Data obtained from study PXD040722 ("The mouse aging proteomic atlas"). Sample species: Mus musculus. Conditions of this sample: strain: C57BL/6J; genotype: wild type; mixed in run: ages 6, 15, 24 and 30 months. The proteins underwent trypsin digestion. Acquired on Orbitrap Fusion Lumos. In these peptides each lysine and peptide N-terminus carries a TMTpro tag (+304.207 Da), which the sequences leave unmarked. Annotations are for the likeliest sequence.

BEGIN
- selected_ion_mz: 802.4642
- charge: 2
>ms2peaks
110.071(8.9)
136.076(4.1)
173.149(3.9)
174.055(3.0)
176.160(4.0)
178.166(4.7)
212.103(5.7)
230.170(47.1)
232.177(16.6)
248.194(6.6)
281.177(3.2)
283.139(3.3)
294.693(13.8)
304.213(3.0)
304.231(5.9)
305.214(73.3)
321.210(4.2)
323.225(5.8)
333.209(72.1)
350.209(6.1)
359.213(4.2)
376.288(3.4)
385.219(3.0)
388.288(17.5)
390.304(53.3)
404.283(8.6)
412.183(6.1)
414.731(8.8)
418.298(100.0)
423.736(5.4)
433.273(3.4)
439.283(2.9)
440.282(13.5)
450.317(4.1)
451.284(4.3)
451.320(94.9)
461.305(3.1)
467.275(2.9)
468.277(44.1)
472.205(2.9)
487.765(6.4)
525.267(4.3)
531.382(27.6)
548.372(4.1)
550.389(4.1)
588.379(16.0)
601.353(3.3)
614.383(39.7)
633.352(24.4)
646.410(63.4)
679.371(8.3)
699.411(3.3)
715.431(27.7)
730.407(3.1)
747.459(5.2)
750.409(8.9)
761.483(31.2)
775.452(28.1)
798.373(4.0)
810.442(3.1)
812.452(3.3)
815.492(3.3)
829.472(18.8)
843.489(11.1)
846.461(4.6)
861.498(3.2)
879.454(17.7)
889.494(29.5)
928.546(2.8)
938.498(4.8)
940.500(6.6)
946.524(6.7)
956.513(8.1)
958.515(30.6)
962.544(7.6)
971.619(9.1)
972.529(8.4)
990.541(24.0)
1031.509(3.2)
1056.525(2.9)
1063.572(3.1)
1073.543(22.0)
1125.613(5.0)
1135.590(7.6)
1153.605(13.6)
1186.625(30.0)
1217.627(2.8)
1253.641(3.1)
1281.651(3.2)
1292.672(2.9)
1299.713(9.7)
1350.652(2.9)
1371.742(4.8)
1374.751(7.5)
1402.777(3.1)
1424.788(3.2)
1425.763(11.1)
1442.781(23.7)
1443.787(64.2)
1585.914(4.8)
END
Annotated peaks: 451.320 -> y1, 614.383 -> y2, 715.431 -> y3, 829.472 -> y4, 958.515 -> y5, 1073.543 -> y6, 1186.625 -> y7, 418.298 -> b1, 531.382 -> b2, 646.410 -> b3, 775.452 -> b4, 889.494 -> b5, 990.541 -> b6, 1153.605 -> b7, 812.452 -> y4-NH3, 940.500 -> y5-H2O, 1056.525 -> y6-NH3, 972.529 -> b6-H2O, 1135.590 -> b7-H2O, 390.304 -> a1, 747.459 -> a4, 861.498 -> a5, 962.544 -> a6, 1125.613 -> a7, 472.205 -> LDEN internal, 136.076 -> immonium Y, 305.214 -> cleaved tag
Call: ILDENTYK [99%]
PTMs: only the fixed ones | Molecular formula: C60[13C]14H120N12[15N]4O22 | Intensity explained: 51% | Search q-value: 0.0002 | From protein: Transmembrane protein 106A (Tmem106a, Q8VC04) | Residues: 198-205 | Taxon: Mus musculus | Precursor neutral mass: 1602.914 Da | Residues the ladder does not order: none